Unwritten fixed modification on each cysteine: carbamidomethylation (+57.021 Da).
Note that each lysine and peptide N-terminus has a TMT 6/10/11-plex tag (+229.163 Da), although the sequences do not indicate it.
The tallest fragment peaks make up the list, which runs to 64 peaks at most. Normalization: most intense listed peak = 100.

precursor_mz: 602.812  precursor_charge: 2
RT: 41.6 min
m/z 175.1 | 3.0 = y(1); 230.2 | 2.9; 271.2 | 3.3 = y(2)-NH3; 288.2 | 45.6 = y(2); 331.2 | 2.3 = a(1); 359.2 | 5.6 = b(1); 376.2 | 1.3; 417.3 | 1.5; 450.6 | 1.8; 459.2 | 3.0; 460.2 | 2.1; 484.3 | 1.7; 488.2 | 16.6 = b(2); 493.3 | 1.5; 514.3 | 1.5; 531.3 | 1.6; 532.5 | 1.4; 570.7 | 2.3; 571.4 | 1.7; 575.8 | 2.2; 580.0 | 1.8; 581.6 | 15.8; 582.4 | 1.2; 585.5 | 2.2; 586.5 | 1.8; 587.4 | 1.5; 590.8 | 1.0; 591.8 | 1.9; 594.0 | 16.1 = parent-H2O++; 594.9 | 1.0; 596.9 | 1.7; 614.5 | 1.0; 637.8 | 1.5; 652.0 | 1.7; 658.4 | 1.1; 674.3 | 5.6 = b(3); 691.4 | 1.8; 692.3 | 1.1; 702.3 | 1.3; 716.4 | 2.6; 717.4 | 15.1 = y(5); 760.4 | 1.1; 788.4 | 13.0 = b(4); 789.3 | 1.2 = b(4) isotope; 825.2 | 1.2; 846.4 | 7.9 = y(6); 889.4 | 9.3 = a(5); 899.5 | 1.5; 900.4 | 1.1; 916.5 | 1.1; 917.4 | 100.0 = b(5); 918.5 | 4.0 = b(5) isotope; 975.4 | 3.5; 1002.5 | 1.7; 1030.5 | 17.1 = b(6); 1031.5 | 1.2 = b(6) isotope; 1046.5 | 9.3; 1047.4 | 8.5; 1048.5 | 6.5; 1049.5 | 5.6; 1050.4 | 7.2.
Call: EEWNEIR (confidence 99%)
Molecular formula: C50[13C]4H82N13[15N]O17 | Monoisotopic mass: 1203.6087 Da | Bond coverage: 6 of 6 | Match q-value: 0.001 | From protein: Phosphatase and actin regulator 4 (PHACTR4, Q8IZ21) | Neutral mass: 1203.609 Da | Order not fixed by the main ion series: none

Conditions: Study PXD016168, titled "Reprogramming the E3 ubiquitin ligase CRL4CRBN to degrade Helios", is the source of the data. The sample originates from Homo sapiens. Experimental condition: run type: fraction series; strain: Jurkat; material: cells; health: T-cell acute lymphoblastic leukemia cell line; time: 4 hours; tmt channels: vehicle (DMSO) x3, ALV1 1 µM, ALV2 1 µM; fraction: 2. Digest: trypsin. The spectra come from Orbitrap Fusion Lumos, and fragmentation was by CID. MS2 resolution: low (0.5 m/z tolerance).